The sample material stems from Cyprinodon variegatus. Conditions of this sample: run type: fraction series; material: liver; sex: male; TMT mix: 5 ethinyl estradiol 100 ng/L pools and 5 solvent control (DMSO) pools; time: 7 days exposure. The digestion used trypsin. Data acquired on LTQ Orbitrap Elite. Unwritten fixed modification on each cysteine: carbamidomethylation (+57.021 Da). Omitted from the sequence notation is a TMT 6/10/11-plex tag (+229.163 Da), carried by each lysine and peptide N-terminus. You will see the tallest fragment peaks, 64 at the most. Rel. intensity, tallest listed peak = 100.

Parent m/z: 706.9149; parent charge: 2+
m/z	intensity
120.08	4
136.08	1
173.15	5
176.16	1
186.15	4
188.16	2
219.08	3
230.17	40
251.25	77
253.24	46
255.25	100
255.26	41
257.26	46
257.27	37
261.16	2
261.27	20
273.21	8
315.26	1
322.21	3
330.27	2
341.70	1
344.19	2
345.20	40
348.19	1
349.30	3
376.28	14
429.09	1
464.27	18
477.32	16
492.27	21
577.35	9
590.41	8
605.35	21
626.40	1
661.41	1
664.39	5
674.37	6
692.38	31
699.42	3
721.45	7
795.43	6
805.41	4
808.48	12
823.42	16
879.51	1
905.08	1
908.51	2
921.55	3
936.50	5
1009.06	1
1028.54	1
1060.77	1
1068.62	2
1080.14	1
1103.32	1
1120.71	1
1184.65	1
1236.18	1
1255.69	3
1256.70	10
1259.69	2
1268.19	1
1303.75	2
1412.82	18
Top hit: DFLSMITK (99%)
Formula: C59[13C]8H111N11[15N]2O17S
Matched intensity: 40%
Bonds covered: 7 of 7
Source protein: UDP-glucuronosyltransferase (A0A3Q2DZR8)
Neutral mass: 1411.815 Da
Annotation: immonium F at 120.08, whole tag at 230.17, b1 at 345.20, int. FLS at 348.19, y1 at 376.28, a2 at 464.27, y2 at 477.32, b2 at 492.27, a3 at 577.35, y3 at 590.41, b3 at 605.35, a4 at 664.39, b4-H2O at 674.37, b4 at 692.38, y4 at 721.45, a5 at 795.43, b5-H2O at 805.41, y5 at 808.48, b5 at 823.42, a6 at 908.51, b6 at 936.50, y7 at 1068.62, parent at 1412.82